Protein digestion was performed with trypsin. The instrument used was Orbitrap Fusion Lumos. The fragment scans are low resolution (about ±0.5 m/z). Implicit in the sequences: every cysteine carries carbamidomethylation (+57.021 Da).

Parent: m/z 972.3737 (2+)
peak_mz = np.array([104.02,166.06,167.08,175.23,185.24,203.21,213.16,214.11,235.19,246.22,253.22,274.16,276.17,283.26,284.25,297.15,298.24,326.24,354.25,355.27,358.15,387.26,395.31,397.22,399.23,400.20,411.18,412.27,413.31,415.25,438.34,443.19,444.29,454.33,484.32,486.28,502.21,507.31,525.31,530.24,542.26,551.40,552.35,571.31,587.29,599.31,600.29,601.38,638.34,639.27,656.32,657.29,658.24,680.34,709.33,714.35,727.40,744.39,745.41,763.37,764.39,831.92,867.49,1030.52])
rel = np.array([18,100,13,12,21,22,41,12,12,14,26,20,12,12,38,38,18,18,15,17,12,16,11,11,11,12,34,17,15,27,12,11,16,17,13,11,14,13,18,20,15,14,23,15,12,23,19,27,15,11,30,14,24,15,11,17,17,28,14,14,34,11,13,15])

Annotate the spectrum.
166.06 [y1] | 297.15 [y2] | 354.25 [y3] | 411.18 [y4] | 542.26 [y5] | 203.21 [b2] | 274.16 [b3] | 486.28 [b5] | 727.40 [b8] | 638.34 [b7-H2O] | 709.33 [b8-H2O] | 246.22 [a3] | 571.31 [a6] | 599.31 [b6 or y6] | 656.32 [y7 or b7] | 104.02 [imm. M]

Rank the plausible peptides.
* SDAPDLGAAGGMGGMGGMGGMM(ox) (90%)
* SDAPDLGAAGGMGGMGGMGGM(ox)M (10%)